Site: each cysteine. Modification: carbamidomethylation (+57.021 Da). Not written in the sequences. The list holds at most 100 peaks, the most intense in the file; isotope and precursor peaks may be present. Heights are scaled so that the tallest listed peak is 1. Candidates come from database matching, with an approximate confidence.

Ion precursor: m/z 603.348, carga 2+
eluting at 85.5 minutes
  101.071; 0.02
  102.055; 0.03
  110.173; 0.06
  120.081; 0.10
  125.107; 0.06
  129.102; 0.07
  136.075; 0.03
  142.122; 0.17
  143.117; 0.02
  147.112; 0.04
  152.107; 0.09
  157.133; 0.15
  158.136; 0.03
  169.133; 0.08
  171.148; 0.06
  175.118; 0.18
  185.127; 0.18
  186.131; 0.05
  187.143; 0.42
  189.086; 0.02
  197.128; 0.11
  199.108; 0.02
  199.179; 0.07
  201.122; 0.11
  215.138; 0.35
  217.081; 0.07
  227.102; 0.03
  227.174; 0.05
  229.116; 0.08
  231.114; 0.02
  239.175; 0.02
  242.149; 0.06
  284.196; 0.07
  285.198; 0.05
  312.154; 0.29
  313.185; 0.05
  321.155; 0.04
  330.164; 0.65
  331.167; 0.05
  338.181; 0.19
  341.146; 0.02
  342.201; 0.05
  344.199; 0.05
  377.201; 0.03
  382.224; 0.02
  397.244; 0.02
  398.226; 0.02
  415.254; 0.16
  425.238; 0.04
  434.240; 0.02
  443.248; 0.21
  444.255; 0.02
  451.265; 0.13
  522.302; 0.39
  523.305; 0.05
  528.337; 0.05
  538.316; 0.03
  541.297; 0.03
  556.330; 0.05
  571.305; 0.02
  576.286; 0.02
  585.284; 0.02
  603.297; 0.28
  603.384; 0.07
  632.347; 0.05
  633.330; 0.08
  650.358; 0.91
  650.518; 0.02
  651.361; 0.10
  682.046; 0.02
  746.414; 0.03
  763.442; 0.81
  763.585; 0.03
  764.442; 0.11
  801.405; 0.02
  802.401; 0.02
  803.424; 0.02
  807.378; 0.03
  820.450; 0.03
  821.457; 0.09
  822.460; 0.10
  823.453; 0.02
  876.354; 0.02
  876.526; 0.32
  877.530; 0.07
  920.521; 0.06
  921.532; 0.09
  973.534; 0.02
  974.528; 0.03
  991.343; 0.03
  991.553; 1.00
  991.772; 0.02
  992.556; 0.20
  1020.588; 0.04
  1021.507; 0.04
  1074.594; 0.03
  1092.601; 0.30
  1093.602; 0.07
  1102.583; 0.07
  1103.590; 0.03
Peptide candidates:
- LTDLLQAIYR, 0.99
Modifications: none | Monoisotopic mass: 1204.6816 Da
Assignments:
imm(Q): 101.07
imm(Y): 136.08
internal AI-CO: 157.13
internal AI-CO M+1: 158.14
y1: 175.12
internal AI: 185.13
internal AI M+1: 186.13
a2: 187.14
internal TD-CO: 189.09
b2-H2O: 197.13
internal LL-CO: 199.18
internal DL-CO: 201.12
b2: 215.14
internal TD: 217.08
internal LL: 227.17
internal DL: 229.12
internal LQ: 242.15
b3-H2O: 312.15
internal LQA: 313.19
y2-NH3: 321.16
b3: 330.16
b3 M+1: 331.17
y2: 338.18
internal DLL: 342.20
y6++: 382.22
a4: 415.25
b4-H2O: 425.24
y3-NH3: 434.24
b4: 443.25
b4 M+1: 444.26
y3: 451.27
y4: 522.30
y4 M+1: 523.31
a5: 528.34
b5-H2O: 538.32
b5: 556.33
y5-NH3: 633.33
y5: 650.36
y5 M+1: 651.36
y6-NH3: 746.41
y6: 763.44
y6 M+1: 764.44
y7: 876.53
y7 M+1: 877.53
y8-H2O: 973.53
y8-NH3: 974.53
y8: 991.55
y8 M+1: 992.56
y9-H2O: 1074.59
y9: 1092.60
y9 M+1: 1093.60

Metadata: Sample organism: Marchantia polymorpha. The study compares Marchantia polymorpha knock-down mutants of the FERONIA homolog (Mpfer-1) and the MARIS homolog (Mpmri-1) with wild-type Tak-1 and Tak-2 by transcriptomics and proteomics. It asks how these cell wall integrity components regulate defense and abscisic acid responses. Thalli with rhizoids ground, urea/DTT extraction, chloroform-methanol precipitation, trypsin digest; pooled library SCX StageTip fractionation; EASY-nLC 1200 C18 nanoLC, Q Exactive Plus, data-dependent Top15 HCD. Recorded for this sample: run type: fraction series; material: thallus with rhizoids; pooled conditions: Tak-1, Tak-2, Mpfer-1, Mpmri-1; extract: strong cation exchange fractionation; fraction: SCX fraction 7. Proteins were proteolysed with trypsin. Fragmentation by HCD; spectra measured on Q Exactive Plus.